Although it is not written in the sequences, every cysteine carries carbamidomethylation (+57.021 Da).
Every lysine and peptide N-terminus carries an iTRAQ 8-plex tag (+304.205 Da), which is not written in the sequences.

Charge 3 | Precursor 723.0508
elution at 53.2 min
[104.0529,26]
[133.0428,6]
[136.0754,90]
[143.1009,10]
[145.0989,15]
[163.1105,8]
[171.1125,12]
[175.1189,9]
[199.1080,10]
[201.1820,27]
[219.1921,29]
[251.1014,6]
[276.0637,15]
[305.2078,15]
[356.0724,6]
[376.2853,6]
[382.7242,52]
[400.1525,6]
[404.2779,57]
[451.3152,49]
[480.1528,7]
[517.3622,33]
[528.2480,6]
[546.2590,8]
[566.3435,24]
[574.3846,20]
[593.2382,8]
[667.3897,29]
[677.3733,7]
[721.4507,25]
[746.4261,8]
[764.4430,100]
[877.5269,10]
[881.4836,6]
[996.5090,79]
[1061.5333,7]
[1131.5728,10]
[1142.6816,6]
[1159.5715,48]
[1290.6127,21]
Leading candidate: VLGFCDYMLPTDK
Probability correct: 99%
Elemental formula: C84[13C]14H155N21[15N]2O27S2 | Error: -0.4 ppm | Share of listed intensity explained: 81% | Bonds covered: 12 of 12 | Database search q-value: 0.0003
Fragment matches: 104.0529 [imm M], 133.0428 [imm C(cam)], 136.0754 [imm Y], 171.1125 [int LG], 199.1080 [int PT], 276.0637 [int CD], 376.2853 [a1], 382.7242 [y4^2], 404.2779 [b1], 451.3152 [y1], 480.1528 [int GFCD], 517.3622 [b2], 566.3435 [y2], 574.3846 [b3], 667.3897 [y3], 721.4507 [b4], 746.4261 [y4-18], 764.4430 [y4], 877.5269 [y5], 881.4836 [b5], 996.5090 [b6], 1131.5728 [a7], 1159.5715 [b7], 1290.6127 [b8]

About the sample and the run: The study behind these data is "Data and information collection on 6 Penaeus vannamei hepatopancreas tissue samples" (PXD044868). The sample was obtained from Penaeus vannamei. The sample: material: hepatopancreas; treatment: white spot syndrome virus infection; time: 12 h post infection. Digestion was done with trypsin. The experiment used Q Exactive HF as its mass spectrometer.